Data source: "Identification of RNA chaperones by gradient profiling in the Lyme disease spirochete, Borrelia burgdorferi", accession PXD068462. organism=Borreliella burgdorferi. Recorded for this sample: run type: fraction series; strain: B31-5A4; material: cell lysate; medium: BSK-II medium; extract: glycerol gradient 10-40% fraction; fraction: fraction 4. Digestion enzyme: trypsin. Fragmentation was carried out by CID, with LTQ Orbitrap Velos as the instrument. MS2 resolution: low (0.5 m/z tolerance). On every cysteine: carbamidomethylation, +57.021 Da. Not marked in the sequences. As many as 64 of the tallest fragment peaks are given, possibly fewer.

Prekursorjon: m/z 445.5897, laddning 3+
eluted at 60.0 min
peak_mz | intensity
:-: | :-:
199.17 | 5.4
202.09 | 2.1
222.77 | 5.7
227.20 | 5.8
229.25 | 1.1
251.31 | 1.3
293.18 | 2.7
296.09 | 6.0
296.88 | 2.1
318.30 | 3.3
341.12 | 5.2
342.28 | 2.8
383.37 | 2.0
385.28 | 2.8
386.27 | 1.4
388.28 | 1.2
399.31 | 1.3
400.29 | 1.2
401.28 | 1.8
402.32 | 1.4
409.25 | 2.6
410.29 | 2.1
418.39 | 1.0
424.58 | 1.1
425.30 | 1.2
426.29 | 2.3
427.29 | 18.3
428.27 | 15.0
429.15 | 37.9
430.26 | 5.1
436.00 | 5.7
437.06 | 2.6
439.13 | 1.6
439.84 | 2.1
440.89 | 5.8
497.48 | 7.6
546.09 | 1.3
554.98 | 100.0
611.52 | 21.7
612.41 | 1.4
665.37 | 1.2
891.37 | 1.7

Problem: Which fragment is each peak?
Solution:
- 554.98: y_9 2+
- 611.52: y_10 2+
- 427.29: y_3-NH3 or a_4
- 497.48: y_8 2+
- 227.20: b_2
- 440.89: y_7 2+
- 222.77: y_3 2+
- 199.17: a_2
- 426.29: y_3-H2O
- 439.84: prec-H2O 3+

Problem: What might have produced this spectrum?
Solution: ILDLPHSDLRR
Confidence: 98%

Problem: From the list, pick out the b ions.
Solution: b2.

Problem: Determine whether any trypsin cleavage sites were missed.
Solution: missed=1; after R10.

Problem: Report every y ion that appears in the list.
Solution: y3, y7, y8, y9 and y10.